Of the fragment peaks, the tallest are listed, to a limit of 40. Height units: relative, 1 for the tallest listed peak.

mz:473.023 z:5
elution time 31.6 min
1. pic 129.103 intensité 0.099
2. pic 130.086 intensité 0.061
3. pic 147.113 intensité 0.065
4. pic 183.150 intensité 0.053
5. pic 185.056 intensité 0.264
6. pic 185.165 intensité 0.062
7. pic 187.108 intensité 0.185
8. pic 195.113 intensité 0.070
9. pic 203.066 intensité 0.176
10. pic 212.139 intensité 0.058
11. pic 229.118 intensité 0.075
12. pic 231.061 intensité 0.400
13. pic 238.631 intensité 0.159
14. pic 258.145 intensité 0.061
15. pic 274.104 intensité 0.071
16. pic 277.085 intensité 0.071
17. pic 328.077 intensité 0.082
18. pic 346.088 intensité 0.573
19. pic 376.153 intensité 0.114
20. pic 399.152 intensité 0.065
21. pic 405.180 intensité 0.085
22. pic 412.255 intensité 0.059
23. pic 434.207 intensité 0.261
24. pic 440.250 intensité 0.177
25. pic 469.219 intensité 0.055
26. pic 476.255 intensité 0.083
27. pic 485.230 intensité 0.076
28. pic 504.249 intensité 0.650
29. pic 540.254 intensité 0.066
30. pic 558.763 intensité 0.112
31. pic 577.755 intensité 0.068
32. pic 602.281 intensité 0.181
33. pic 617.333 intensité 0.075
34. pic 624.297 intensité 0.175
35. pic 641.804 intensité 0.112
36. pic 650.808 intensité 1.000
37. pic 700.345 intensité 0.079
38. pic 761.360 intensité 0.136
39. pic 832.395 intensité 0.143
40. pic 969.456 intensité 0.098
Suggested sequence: KM[Oxidation]EVIDDDVPSFHAHGYQEK, 0.99
Calculated mass: 2360.0743 Da | Intensity explained: 82% | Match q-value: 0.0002 | Taxon: Bos taurus
Fragment annotation: 147.11 [y1]; 624.30 [y5]; 761.36 [y6]; 832.40 [y7]; 969.46 [y8]; 485.23 [y8^2+]; 558.76 [y9^2+]; 602.28 [y10^2+]; 650.81 [y11^2+]; 434.21 [y11^3+]; 700.35 [y12^2+]; 405.18 [b3]; 504.25 [b4]; 617.33 [b5]; 129.10 [y1-H2O]; 130.09 [y1-NH3]; 258.15 [y2-H2O]; 641.80 [y11-H2O^2+]; 212.14 [b2-CH4SO]; 440.25 [b4-CH4SO]; 476.26 [a4]; 203.07 [internal-DD-CO]; 229.12 [internal-EV]; 231.06 [internal-DD]; 277.09 [internal-M[Oxidation]E]; 346.09 [internal-DDD]; 376.15 [internal-M[Oxidation]EV]; 469.22 [internal-PSFH]; 540.25 [internal-PSFHA]

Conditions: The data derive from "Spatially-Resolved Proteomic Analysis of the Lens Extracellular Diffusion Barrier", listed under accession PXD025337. Sample origin: Bos taurus. Sample conditions: material: lens cortex (laser capture microdissected). Proteins were proteolysed with trypsin. MS/MS on Q Exactive Plus, fragmentation by HCD.